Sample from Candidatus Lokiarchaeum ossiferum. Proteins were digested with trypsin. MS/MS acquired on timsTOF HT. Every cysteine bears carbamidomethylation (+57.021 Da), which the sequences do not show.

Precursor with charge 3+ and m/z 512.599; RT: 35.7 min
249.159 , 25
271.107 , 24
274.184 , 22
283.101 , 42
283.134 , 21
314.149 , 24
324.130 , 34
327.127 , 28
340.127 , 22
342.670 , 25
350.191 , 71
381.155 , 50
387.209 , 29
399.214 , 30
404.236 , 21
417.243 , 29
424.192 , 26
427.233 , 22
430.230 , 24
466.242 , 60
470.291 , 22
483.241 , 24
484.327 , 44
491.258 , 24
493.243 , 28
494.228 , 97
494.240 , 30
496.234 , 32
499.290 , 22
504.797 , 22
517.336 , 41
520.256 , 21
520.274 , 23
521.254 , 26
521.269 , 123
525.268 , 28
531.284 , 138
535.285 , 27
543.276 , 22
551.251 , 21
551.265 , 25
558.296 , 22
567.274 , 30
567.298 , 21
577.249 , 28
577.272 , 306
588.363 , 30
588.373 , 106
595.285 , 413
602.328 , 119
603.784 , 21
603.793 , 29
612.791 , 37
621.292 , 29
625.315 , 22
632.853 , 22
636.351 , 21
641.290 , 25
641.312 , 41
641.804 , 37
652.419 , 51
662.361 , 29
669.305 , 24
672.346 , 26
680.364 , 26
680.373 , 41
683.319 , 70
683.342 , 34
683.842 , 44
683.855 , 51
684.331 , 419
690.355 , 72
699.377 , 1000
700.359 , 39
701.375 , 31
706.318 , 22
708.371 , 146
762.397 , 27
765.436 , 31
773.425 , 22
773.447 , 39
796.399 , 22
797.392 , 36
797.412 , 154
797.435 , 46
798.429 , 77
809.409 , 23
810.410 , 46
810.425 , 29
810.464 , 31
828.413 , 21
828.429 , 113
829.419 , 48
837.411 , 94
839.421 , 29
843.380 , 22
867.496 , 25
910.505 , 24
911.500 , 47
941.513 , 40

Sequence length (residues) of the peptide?
14 residues.

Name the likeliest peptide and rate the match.
#1 HGEGITIEPANLER	near certain

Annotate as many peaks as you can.
324.130 [b(3)], 350.191 [y(6)^2+], 381.155 [b(4)], 417.243 [y(3)], 466.242 [a(5)], 494.240 [b(5)], 525.268 [internal PANLE], 531.284 [y(4)], 551.265 [b(11)-H2O^2+], 577.272 [b(6)-H2O], 595.285 [b(6)], 602.328 [y(5)], 662.361 [y(12)-H2O^2+], 672.346 [b(13)-H2O^2+], 680.373 [a(7)], 690.355 [b(7)-H2O], 699.377 [y(6)], 708.371 [b(7)], 810.410 [y(7)-H2O], 828.413 [y(7)], 837.411 [b(8)], 941.513 [y(8)]

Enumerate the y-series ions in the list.
y3, y4, y5, y6, y7 and y8.

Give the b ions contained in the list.
b3, b4, b5, b6, b7 and b8.

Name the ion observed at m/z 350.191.
The signal at m/z 350.191 is annotated y(6)^2+: the last 6 residues (PANLER), charge 2+.

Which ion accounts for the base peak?
m/z 699.377 corresponds to y(6), i.e. the last 6 residues (PANLER), charge 1+.